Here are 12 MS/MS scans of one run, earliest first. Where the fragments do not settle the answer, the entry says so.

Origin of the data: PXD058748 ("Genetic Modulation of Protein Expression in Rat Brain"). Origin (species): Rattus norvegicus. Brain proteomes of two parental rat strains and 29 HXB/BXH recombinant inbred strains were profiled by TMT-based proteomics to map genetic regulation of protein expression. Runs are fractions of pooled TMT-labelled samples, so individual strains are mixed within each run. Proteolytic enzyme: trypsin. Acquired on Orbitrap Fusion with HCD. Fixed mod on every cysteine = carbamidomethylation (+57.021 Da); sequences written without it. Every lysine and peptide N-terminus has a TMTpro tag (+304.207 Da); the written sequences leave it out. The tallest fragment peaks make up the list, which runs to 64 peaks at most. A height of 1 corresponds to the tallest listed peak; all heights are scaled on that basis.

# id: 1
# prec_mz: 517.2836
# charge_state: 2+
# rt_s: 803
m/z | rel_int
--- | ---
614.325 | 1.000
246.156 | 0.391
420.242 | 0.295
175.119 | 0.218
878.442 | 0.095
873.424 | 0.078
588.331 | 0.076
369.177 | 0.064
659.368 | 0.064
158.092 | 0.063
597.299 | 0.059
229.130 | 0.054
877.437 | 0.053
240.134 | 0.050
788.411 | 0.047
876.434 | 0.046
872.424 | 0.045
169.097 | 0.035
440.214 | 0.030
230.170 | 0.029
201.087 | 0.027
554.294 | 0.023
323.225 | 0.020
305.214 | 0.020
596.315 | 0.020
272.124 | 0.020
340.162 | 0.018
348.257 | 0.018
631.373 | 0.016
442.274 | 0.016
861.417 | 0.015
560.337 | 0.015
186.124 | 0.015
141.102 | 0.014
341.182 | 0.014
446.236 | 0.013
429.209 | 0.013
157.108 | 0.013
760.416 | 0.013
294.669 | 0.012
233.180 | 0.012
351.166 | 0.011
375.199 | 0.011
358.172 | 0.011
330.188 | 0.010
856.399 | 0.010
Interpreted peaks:
m/z 175.119: y1+
m/z 246.156: y2+
m/z 375.199: y3+
m/z 446.236: y4+
m/z 614.325: y6+
m/z 420.242: b1+
m/z 588.331: b3+
m/z 659.368: b4+
m/z 788.411: b5+
m/z 157.108: y1-H2O+
m/z 158.092: y1-NH3+
m/z 229.130: y2-NH3+
m/z 358.172: y3-NH3+
m/z 429.209: y4-NH3+
m/z 596.315: y6-H2O+
m/z 597.299: y6-NH3+
m/z 560.337: a3+
m/z 631.373: a4+
m/z 760.416: a5+
m/z 141.102: int. PA-CO
m/z 169.097: int. PA
m/z 201.087: int. AE
m/z 240.134: int. PAA
m/z 272.124: int. AAE
m/z 369.177: int. PAAE
m/z 440.214: int. PAAEA
m/z 305.214: whole tag
Suggested sequence: DPAAEAR - 0.75

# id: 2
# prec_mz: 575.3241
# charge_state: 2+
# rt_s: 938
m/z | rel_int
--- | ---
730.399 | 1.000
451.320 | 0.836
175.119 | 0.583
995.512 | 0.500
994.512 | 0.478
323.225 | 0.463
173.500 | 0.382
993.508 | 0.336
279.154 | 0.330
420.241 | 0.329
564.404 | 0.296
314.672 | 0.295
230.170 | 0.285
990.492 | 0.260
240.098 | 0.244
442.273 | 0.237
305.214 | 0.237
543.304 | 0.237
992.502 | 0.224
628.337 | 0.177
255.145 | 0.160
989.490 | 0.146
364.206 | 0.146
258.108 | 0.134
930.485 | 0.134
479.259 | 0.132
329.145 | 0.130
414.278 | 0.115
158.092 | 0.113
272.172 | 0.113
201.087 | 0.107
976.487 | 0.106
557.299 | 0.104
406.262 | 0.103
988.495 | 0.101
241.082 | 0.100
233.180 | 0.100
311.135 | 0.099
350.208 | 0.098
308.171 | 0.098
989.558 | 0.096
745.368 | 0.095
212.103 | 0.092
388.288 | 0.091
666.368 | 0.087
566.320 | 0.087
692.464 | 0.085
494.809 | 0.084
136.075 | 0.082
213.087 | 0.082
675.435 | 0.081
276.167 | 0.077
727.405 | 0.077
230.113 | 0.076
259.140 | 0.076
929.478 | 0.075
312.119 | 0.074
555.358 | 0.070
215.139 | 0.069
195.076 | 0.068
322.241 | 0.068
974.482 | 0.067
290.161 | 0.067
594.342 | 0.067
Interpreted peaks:
m/z 175.119: y1+
m/z 276.167: y2+
m/z 730.399: y6+
m/z 420.241: b1+
m/z 557.299: b2+
m/z 628.337: b3+
m/z 727.405: b4+
m/z 364.206: b4++
m/z 158.092: y1-NH3+
m/z 259.140: y2-NH3+
m/z 479.259: b6-H2O++
m/z 566.320: prec-H2O++
m/z 308.171: int. HAV
m/z 305.214: whole tag
Suggested sequence: DHAVFTR - 0.80

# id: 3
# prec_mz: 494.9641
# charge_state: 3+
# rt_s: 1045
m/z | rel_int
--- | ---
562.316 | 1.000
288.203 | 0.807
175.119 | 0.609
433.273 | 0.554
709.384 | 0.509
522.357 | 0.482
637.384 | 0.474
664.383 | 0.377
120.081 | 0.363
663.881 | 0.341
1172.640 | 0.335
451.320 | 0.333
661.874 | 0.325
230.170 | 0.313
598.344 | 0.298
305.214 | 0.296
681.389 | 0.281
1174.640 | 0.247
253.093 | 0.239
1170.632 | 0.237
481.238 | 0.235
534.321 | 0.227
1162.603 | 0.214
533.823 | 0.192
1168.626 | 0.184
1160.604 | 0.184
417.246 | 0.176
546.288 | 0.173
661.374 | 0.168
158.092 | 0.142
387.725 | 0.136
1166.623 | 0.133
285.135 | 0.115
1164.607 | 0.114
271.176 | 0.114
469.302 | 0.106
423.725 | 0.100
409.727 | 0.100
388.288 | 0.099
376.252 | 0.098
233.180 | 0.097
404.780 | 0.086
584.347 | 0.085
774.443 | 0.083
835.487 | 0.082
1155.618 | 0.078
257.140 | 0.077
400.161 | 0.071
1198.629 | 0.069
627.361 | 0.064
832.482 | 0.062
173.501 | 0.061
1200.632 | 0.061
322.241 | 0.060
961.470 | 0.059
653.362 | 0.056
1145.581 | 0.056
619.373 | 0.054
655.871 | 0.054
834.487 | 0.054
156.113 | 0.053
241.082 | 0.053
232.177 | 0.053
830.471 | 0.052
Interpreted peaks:
m/z 175.119: y1+
m/z 288.203: y2+
m/z 417.246: y3+
m/z 546.288: y4+
m/z 376.252: b1+
m/z 404.780: b2++
m/z 469.302: b3++
m/z 533.823: b4++
m/z 598.344: b5++
m/z 158.092: y1-NH3+
m/z 271.176: y2-NH3+
m/z 305.214: whole tag
m/z 534.321: b4++ isotope
Suggested sequence: AKEEELR - 0.95

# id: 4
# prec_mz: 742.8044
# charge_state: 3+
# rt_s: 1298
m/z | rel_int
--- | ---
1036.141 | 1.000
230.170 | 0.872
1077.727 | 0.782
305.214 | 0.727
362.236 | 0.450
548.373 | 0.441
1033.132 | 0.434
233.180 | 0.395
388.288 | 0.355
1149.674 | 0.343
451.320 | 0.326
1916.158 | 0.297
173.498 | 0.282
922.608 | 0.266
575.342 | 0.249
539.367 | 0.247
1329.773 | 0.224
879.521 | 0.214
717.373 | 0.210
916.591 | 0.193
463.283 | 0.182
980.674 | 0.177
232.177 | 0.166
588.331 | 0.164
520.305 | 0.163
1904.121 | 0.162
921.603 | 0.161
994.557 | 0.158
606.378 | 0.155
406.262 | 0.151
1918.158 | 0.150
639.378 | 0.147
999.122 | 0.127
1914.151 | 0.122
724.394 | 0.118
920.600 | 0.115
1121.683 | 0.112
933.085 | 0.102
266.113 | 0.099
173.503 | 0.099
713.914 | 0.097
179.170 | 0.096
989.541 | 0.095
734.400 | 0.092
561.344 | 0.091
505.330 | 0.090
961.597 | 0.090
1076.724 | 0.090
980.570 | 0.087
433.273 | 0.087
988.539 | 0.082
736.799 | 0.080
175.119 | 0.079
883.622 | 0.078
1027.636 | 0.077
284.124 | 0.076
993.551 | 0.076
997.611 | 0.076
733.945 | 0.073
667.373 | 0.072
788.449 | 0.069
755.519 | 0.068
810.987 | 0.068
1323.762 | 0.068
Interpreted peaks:
m/z 451.320: y1+
m/z 883.622: y2+
m/z 980.674: y3+
m/z 1077.727: y4+
m/z 539.367: y4++
m/z 755.519: y5++
m/z 933.085: y8++
m/z 362.236: b1+
m/z 588.331: b3+
m/z 717.373: b4+
m/z 1149.674: b5+
m/z 575.342: b5++
m/z 1121.683: a5+
m/z 736.799: prec-H2O+++
m/z 788.449: int. PEEK
m/z 305.214: whole tag
Suggested sequence: GPEEKPPKK - 0.98

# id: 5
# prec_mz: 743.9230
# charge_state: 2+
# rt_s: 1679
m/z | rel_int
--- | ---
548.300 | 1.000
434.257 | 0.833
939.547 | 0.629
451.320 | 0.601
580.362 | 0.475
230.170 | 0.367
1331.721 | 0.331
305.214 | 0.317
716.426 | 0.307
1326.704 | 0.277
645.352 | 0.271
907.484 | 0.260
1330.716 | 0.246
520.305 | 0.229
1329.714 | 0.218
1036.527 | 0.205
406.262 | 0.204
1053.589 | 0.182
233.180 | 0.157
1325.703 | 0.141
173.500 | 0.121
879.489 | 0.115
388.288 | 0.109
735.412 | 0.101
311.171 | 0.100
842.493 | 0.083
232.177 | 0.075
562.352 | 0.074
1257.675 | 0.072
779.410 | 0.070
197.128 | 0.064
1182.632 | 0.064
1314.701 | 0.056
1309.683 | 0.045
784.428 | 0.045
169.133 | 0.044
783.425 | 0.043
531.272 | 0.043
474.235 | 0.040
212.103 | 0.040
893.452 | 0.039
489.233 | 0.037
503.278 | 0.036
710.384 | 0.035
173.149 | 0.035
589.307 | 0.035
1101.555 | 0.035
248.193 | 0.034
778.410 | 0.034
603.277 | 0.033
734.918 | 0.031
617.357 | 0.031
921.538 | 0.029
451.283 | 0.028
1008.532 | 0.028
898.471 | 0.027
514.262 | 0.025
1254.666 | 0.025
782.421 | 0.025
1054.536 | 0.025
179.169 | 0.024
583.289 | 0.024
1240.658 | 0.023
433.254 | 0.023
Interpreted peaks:
m/z 451.320: y1+
m/z 580.362: y2+
m/z 842.493: y4+
m/z 939.547: y5+
m/z 1053.589: y6+
m/z 434.257: b1+
m/z 548.300: b2+
m/z 645.352: b3+
m/z 907.484: b5+
m/z 1036.527: b6+
m/z 562.352: y2-H2O+
m/z 921.538: y5-H2O+
m/z 531.272: b2-NH3+
m/z 406.262: a1+
m/z 520.305: a2+
m/z 617.357: a3+
m/z 879.489: a5+
m/z 1008.532: a6+
m/z 734.918: prec-H2O++
m/z 735.412: prec-NH3++
m/z 169.133: int. PV-CO
m/z 197.128: int. PV
m/z 212.103: int. NP
m/z 311.171: int. NPV
m/z 474.235: int. NPVY
m/z 489.233: int. PVYE
m/z 305.214: whole tag
Suggested sequence: ENPVYEK - 0.50

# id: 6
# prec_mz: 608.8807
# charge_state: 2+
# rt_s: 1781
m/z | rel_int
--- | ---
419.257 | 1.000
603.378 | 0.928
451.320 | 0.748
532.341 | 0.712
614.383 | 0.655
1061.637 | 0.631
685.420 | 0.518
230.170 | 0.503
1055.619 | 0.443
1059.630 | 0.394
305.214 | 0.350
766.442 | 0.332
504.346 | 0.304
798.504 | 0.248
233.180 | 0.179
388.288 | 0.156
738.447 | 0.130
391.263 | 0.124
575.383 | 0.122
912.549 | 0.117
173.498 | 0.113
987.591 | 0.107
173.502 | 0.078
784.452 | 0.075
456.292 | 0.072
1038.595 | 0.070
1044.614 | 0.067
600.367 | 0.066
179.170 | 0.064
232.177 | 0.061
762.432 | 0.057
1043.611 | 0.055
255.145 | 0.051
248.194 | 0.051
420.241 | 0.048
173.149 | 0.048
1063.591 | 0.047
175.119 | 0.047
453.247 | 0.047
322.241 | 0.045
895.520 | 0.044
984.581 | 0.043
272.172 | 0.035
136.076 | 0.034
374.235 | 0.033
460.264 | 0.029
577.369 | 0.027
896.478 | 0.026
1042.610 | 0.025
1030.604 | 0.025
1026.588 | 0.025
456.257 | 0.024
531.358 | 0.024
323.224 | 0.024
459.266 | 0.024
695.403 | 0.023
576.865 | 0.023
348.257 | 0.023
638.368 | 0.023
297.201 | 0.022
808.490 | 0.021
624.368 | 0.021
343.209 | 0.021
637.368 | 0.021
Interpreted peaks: none
Suggested sequence: unknown

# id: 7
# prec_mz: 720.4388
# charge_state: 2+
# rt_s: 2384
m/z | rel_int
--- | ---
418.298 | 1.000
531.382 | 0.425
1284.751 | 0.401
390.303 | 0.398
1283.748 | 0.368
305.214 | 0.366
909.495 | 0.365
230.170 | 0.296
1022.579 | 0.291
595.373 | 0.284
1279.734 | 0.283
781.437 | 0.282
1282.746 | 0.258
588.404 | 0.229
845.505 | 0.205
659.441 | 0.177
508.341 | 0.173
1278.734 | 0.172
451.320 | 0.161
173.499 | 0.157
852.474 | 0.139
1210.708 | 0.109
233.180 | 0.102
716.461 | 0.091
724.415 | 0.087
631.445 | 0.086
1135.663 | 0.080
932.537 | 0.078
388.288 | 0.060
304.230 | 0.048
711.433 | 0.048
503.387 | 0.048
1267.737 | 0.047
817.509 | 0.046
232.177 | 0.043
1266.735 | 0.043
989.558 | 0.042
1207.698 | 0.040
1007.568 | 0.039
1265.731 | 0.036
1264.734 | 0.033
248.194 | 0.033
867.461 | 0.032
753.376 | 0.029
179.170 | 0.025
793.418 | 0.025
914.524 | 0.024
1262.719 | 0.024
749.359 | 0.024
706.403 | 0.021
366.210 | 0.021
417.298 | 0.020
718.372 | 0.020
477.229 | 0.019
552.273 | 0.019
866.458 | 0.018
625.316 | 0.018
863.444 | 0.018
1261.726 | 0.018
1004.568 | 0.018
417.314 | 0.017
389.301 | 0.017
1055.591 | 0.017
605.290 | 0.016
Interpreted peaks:
m/z 451.320: y1+
m/z 508.341: y2+
m/z 595.373: y3+
m/z 781.437: y5+
m/z 909.495: y6+
m/z 1022.579: y7+
m/z 418.298: b1+
m/z 531.382: b2+
m/z 659.441: b3+
m/z 845.505: b5+
m/z 932.537: b6+
m/z 989.558: b7+
m/z 1004.568: y7-H2O+
m/z 914.524: b6-H2O+
m/z 390.303: a1+
m/z 503.387: a2+
m/z 631.445: a3+
m/z 817.509: a5+
m/z 711.433: prec-H2O++
m/z 305.214: whole tag
Suggested sequence: ILQDASGK - 0.70

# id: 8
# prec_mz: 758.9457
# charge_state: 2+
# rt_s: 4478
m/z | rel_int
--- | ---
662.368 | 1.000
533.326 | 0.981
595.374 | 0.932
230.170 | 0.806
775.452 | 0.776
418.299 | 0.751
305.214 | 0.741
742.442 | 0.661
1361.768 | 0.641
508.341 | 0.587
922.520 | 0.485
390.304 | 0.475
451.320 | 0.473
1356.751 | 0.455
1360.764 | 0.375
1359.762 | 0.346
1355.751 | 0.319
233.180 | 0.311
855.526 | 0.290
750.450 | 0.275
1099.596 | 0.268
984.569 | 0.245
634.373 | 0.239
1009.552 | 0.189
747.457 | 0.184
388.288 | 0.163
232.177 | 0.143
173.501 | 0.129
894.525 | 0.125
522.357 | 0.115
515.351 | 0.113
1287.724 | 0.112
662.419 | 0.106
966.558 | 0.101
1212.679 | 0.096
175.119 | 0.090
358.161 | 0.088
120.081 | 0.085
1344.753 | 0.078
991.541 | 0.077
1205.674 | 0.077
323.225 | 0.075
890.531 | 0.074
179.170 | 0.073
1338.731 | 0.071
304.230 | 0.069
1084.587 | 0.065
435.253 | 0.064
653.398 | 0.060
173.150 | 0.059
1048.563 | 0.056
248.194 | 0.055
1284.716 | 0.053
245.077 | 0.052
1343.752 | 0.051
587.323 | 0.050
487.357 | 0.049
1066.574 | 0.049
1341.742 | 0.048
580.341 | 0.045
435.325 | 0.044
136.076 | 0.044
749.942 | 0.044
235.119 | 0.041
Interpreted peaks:
m/z 451.320: y1+
m/z 508.341: y2+
m/z 595.374: y3+
m/z 742.442: y4+
m/z 855.526: y5+
m/z 984.569: y6+
m/z 1099.596: y7+
m/z 418.299: b1+
m/z 533.326: b2+
m/z 662.368: b3+
m/z 775.452: b4+
m/z 922.520: b5+
m/z 1009.552: b6+
m/z 1066.574: b7+
m/z 966.558: y6-H2O+
m/z 991.541: b6-H2O+
m/z 1048.563: b7-H2O+
m/z 390.304: a1+
m/z 634.373: a3+
m/z 747.457: a4+
m/z 894.525: a5+
m/z 749.942: prec-H2O++
m/z 245.077: int. DE
m/z 358.161: int. DEL
m/z 120.081: immonium F
m/z 305.214: whole tag
Suggested sequence: IDELFSGK - 0.98

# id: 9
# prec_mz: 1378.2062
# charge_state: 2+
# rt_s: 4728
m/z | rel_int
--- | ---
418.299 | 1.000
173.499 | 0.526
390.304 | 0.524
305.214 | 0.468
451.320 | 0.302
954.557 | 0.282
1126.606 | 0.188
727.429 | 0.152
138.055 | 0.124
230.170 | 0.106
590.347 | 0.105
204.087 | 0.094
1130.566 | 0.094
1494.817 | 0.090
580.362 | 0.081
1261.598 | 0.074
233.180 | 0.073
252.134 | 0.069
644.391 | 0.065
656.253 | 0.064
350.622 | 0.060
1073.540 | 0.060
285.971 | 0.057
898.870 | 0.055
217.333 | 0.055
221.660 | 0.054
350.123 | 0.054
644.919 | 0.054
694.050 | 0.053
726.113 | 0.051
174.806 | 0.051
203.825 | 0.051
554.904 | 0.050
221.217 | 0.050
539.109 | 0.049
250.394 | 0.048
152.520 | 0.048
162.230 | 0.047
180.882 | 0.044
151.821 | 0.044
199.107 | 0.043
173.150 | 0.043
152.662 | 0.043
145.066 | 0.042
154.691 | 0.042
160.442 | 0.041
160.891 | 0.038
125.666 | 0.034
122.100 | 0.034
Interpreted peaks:
m/z 451.320: y1+
m/z 580.362: y2+
m/z 727.429: y3+
m/z 954.557: y6+
m/z 1126.606: y8+
m/z 1494.817: y12+
m/z 418.299: b1+
m/z 644.391: b3+
m/z 1073.540: b7+
m/z 1130.566: b8+
m/z 1261.598: b9+
m/z 390.304: a1+
m/z 656.253: int. PENEAD
m/z 305.214: whole tag
Suggested sequence: IPENEADGMPATVGDGGLFEK - 0.99

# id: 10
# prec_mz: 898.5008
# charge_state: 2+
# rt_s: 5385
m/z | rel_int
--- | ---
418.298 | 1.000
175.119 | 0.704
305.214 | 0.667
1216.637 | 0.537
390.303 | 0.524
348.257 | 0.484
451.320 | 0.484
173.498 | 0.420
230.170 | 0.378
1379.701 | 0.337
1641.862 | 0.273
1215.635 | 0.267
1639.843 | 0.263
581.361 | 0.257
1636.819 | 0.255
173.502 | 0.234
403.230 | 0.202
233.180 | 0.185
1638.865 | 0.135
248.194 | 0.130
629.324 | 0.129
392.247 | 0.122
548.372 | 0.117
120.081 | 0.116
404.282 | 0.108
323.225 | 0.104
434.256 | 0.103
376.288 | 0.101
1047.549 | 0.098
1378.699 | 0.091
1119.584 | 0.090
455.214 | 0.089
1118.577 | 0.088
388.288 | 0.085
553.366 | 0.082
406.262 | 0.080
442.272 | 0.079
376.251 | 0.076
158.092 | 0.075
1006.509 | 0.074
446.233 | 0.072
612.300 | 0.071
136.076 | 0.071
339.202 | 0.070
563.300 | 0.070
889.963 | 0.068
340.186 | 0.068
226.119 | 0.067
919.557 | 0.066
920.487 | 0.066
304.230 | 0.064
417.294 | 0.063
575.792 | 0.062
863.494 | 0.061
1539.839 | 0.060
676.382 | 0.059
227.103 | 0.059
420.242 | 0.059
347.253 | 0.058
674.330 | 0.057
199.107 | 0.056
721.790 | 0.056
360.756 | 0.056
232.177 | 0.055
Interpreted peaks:
m/z 175.119: y1+
m/z 403.230: y3+
m/z 629.324: y5+
m/z 1047.549: y9+
m/z 1118.577: y10+
m/z 1215.635: y11+
m/z 1378.699: y12+
m/z 418.298: b1+
m/z 581.361: b2+
m/z 919.557: b6+
m/z 158.092: y1-NH3+
m/z 612.300: y5-NH3+
m/z 390.303: a1+
m/z 553.366: a2+
m/z 226.119: int. PAG
m/z 339.202: int. PAGL
m/z 340.186: int. PEL
m/z 455.214: int. PELD
m/z 120.081: immonium F
m/z 136.076: immonium Y
m/z 305.214: whole tag
m/z 1119.584: y10+ isotope
Suggested sequence: IYPAGLFTPELDR - 0.95

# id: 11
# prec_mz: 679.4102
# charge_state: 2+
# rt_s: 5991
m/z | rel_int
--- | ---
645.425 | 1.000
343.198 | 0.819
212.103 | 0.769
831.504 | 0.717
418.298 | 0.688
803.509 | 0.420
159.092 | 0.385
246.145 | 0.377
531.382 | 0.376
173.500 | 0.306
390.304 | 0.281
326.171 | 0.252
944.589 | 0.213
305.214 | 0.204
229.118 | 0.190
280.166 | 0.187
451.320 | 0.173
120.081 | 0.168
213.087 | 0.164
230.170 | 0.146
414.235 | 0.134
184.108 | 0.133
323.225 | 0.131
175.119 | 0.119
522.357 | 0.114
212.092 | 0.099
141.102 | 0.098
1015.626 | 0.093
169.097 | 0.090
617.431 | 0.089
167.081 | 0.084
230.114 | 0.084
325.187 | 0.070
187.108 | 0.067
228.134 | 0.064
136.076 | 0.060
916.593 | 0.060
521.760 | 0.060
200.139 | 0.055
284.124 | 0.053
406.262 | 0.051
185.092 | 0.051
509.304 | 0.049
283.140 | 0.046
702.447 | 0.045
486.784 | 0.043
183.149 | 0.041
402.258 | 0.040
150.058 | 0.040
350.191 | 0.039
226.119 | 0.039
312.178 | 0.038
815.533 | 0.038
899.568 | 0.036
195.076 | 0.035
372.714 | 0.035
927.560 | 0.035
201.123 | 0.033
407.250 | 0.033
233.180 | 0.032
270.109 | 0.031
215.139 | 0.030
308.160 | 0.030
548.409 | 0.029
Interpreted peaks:
m/z 246.145: y2+
m/z 343.198: y3+
m/z 414.235: y4+
m/z 418.298: b1+
m/z 531.382: b2+
m/z 645.425: b3+
m/z 831.504: b4+
m/z 944.589: b5+
m/z 1015.626: b6+
m/z 228.134: y2-H2O+
m/z 229.118: y2-NH3+
m/z 325.187: y3-H2O+
m/z 326.171: y3-NH3+
m/z 927.560: b5-NH3+
m/z 390.304: a1+
m/z 617.431: a3+
m/z 803.509: a4+
m/z 916.593: a5+
m/z 141.102: int. AP-CO
m/z 169.097: int. AP
m/z 184.108: int. PN-CO
m/z 212.103: int. PN
m/z 283.140: int. APN
m/z 159.092: immonium W
m/z 305.214: whole tag
Suggested sequence: ILNWIAPNL - 0.95

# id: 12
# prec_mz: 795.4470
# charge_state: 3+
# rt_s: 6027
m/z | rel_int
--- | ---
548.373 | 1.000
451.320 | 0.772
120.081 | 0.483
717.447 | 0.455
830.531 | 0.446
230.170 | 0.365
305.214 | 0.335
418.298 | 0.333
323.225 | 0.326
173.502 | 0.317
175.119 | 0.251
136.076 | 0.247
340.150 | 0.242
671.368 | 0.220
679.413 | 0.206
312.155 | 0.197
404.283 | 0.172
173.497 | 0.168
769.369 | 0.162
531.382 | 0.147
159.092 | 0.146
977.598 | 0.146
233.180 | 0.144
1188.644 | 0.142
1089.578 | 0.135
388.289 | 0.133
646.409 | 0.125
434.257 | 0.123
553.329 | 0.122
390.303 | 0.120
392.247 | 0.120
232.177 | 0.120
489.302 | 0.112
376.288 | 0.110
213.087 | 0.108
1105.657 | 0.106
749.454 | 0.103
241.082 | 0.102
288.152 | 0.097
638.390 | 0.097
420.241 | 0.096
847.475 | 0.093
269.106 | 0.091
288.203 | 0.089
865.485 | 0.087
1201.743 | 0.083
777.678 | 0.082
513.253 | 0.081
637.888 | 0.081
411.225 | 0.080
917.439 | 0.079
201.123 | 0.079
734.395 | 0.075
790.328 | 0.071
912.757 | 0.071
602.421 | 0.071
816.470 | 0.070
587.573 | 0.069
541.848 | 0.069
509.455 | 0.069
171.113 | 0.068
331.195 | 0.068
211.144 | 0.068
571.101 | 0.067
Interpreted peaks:
m/z 451.320: y1+
m/z 548.373: y2+
m/z 679.413: y3+
m/z 816.470: y4+
m/z 418.298: b1+
m/z 531.382: b2+
m/z 602.421: b3+
m/z 717.447: b4+
m/z 830.531: b5+
m/z 977.598: b6+
m/z 1105.657: b7+
m/z 390.303: a1+
m/z 269.106: int. HM
m/z 120.081: immonium F
m/z 136.076: immonium Y
m/z 305.214: whole tag
Suggested sequence: IIADIFQYTAQHMPK - 0.99